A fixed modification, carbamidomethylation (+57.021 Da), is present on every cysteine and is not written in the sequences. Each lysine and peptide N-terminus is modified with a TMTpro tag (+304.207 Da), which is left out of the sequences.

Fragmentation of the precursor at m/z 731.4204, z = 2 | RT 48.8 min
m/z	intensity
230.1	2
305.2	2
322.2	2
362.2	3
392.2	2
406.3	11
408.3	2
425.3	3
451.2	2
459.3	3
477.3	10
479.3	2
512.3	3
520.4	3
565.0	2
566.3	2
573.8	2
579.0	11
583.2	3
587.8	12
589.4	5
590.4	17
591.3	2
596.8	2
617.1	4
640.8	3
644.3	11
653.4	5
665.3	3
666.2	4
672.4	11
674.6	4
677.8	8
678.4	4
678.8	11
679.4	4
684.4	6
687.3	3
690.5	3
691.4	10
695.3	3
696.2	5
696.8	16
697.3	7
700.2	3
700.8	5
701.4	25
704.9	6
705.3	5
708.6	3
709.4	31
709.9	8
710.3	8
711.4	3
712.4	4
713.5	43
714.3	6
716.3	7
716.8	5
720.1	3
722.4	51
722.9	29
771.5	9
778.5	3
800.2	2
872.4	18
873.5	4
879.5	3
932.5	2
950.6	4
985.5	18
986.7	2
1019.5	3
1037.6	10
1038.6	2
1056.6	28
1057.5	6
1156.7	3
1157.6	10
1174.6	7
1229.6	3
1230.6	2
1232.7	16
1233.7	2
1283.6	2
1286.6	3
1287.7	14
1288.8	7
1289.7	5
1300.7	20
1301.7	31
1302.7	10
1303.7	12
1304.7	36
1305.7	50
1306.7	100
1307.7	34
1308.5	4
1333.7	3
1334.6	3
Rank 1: TALTSTASHIR (very strong)
Modifications: only the fixed ones | Elemental formula: C56[13C]7H109N17[15N]2O20 | Theoretical neutral mass: 1460.8272 Da | Protein match: Outer membrane stress sensor protease DegS (KY5_2774, A0A291Q840) | Location: 609-619 | Taxon: Streptomyces formicae | Observed mass: 1460.826 Da | Order taken from the database: none
Assigned peaks: 406.3 is b1+; 425.3 is y3+; 459.3 is b2-H2O+; 477.3 is b2+; 512.3 is y4+; 566.3 is y5-NH3+; 579.0 is b9-H2O++; 587.8 is b9++; 590.4 is b3+; 591.3 is b3+ isotope; 644.3 is b10++; 684.4 is y6+; 691.4 is b4+; 722.4 is prec-H2O++; 771.5 is y7+; 778.5 is b5+; 872.4 is y8+; 873.5 is y8+ isotope; 879.5 is b6+; 932.5 is b7-H2O+; 950.6 is b7+; 985.5 is y9+; 1019.5 is b8-H2O+; 1037.6 is b8+; 1056.6 is y10+; 1057.5 is y10+ isotope; 1156.7 is b9-H2O+; 1174.6 is b9+; 1287.7 is b10+; 1288.8 is b10+ isotope

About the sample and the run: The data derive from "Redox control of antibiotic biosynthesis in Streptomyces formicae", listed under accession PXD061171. organism=Streptomyces formicae. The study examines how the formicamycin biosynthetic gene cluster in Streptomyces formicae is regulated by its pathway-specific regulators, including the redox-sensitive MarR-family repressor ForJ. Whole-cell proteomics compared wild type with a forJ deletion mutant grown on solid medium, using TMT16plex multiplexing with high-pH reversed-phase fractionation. Biomass from SFM agar (5 days, cellophane) lysed in SDS, chloroform/methanol precipitation, trypsin digestion in SDC, TMT16plex labelling, pooled, high-pH reversed-phase fractionation, LC-MS/MS on Orbitrap Eclipse. Conditions of this sample: material: whole-cell biomass; medium: SFM agar; time: 5 days growth. The proteins underwent trypsin digestion. MS2 spectra: CID, acquired on Orbitrap Eclipse. Expect fragment mass errors of up to 0.5 m/z.